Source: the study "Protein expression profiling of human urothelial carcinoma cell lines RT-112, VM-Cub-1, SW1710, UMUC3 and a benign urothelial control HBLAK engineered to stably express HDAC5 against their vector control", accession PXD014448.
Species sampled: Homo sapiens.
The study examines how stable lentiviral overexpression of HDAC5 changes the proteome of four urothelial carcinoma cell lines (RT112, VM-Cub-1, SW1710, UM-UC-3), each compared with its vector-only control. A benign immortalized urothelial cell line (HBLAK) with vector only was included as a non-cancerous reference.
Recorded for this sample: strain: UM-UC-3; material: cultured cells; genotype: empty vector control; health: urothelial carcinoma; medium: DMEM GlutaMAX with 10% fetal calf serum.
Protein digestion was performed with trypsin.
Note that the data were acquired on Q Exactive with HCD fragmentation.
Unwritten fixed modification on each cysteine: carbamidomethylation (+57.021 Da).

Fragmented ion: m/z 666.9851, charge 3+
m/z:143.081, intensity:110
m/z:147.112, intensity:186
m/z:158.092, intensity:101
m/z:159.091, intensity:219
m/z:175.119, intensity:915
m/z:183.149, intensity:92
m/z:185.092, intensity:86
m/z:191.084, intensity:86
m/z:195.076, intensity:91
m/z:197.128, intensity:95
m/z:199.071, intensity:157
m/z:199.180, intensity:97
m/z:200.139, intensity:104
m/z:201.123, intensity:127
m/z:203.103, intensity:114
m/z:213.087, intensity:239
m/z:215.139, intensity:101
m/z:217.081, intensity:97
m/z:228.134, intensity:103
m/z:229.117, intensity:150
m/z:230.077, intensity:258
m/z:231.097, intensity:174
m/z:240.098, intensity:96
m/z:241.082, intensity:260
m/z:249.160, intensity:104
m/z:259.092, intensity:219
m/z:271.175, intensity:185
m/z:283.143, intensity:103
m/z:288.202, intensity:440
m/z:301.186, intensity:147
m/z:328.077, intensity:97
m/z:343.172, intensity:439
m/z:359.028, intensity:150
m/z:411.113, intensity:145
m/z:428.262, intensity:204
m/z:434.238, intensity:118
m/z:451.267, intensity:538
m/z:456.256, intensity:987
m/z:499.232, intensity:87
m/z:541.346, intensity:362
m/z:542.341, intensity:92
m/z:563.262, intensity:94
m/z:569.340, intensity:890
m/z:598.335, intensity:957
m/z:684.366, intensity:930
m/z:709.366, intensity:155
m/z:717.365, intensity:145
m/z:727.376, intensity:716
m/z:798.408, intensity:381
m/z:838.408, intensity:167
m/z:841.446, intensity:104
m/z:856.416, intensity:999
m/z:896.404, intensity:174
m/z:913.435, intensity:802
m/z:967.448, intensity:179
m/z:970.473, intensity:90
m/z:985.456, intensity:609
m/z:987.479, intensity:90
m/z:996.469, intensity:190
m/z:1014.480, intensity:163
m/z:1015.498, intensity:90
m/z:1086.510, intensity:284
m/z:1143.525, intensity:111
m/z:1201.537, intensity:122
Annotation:
  175.119 y(1) +R
  288.202 y(2) +L
  451.267 y(3) +Y
  598.335 y(4) +F
  727.376 y(5) +E
  856.416 y(6) +E
  985.456 y(7) +E
  1086.510 y(8) +T
  1201.537 y(9) +D
  343.172 b(3) +RGE
  456.256 b(4) +I
  569.340 b(5) +I
  684.366 b(6) +D
  798.408 b(7) +N
  913.435 b(8) +D
  1014.480 b(9) +T
  1143.525 b(10) +E
  158.092 y(1)-NH3
  271.175 y(2)-NH3
  434.238 y(3)-NH3
  709.366 y(5)-H2O
  838.408 y(6)-H2O
  967.448 y(7)-H2O
  896.404 b(8)-NH3
  996.469 b(9)-H2O
  499.232 b(9)-NH3 2+
  563.262 b(10)-H2O 2+
  428.262 a(4)
  541.346 a(5)
  199.071 internal DT-H2O
  201.123 internal ID-CO
  203.103 internal TE-CO
  213.087 internal TE-H2O
  217.081 internal DT
  229.117 internal ID
  230.077 internal DN
  231.097 internal TE
  241.082 internal EE-H2O
  259.092 internal EE
Best hit: RGEIIDNDTEEEFYLR, 0.99
Mods: none
Elemental formula: C86H131N23O32
Calculated monoisotopic mass: 1997.9330 Da
Precursor error: +0.2 ppm
Share of listed intensity explained: 83%
Cleavages seen: 13 of 15
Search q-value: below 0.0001
Source protein: Beta-catenin-like protein 1 (CTNNBL1, Q8WYA6)
Residues: 469-484
Measured neutral mass: 1997.933 Da
Stretches of unproven order: R1-E3